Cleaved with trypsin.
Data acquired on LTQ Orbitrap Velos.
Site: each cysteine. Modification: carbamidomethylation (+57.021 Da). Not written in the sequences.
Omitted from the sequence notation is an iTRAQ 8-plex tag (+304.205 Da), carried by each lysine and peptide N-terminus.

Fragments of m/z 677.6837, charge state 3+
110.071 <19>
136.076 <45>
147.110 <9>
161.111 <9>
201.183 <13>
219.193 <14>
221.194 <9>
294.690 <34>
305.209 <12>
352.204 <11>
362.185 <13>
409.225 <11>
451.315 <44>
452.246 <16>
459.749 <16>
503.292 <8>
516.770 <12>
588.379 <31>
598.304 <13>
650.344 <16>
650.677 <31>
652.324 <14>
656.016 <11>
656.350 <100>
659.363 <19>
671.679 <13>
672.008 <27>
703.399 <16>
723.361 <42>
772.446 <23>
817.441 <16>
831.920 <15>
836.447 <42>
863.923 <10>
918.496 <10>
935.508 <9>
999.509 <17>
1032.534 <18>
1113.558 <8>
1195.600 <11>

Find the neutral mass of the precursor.
The m/z less the proton mass (1.00728), all multiplied by 3, is 2030.029 Da.

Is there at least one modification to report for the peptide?
Yes. Mods: oxidation on M1.

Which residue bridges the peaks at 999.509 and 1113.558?
That is a gap of 114.049, so it matches asparagine (N) (residue mass 114.043).

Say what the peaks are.
imm. H at 110.071; imm. Y at 136.076; y2++ at 294.690; whole tag at 305.209; y3++ at 352.204; y4++ at 409.225; y1 at 451.315; b1 at 452.246; y5++ at 459.749; y6++ at 516.770; y2 at 588.379; y7++ at 598.304; b3 at 652.324; precursor-CH4SO+++ at 656.350; b4-CH4SO at 659.363; precursor-H2O+++ at 671.679; precursor-NH3+++ at 672.008; y3 at 703.399; b4 at 723.361; b5-CH4SO at 772.446; y4 at 817.441; b5 at 836.447; y5 at 918.496; b6-CH4SO at 935.508; b6 at 999.509; y6 at 1032.534; b7 at 1113.558; y7 at 1195.600

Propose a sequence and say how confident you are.
  M[Oxidation]AEALYNTNDHK (0.99)

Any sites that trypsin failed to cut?
None were missed.

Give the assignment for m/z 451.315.
At m/z 451.315 the ion is y1, which denotes the last residue (K), charge 1+.

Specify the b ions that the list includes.
b1, b3, b4, b5, b6 and b7.